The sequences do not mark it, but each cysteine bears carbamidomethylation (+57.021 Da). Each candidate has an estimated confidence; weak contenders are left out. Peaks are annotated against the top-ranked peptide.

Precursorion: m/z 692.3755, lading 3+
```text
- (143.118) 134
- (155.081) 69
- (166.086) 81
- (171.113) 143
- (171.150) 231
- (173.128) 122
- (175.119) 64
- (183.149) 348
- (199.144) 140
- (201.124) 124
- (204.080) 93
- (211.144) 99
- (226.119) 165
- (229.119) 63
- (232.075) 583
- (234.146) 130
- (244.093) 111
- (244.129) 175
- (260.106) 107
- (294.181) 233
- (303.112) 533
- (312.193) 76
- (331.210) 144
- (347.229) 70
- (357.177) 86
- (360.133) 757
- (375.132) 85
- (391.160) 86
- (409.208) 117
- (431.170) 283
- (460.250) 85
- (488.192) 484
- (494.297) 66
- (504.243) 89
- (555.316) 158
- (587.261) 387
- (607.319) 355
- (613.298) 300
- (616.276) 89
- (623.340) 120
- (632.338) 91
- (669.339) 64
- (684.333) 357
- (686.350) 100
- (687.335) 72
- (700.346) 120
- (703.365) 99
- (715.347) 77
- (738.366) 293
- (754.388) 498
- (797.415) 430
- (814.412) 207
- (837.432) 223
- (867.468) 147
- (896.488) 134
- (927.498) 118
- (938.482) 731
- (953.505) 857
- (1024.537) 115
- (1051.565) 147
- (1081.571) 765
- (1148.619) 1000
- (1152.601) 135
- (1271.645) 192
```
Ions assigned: a2 = 171.150 | b2 = 199.144 | y2 = 234.146 | int. PIT-H2O = 294.181 | int. PIT = 312.193 | y3 = 347.229 | int. INE = 357.177 | int. NEM = 375.132 | y4 = 494.297 | b5 = 555.316 | y5 = 623.340 | b6 = 686.350 | y6 = 738.366 | b7 = 814.412 | y7 = 837.432 | b8 = 927.498 | y8 = 938.482 | y9 = 1051.565 | y10 = 1148.619
Assignment: VVINEMQLPITVDEFLSK
Confidence: firm
Other candidates: n/a
PTMs: none
Share of listed intensity explained: 29%
Bond coverage: 13 of 17
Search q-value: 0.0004
From protein: pseudouridine 5'-phosphatase (NEMVEDRAFT_v1g191239, A7SM45)
Location: 61-78

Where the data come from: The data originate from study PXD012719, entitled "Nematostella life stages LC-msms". The material is from Nematostella vectensis. Digestion: trypsin. Analysis was carried out on Q Exactive. Processing: isotope clusters collapsed and converted to charge 1; other peaks left as measured.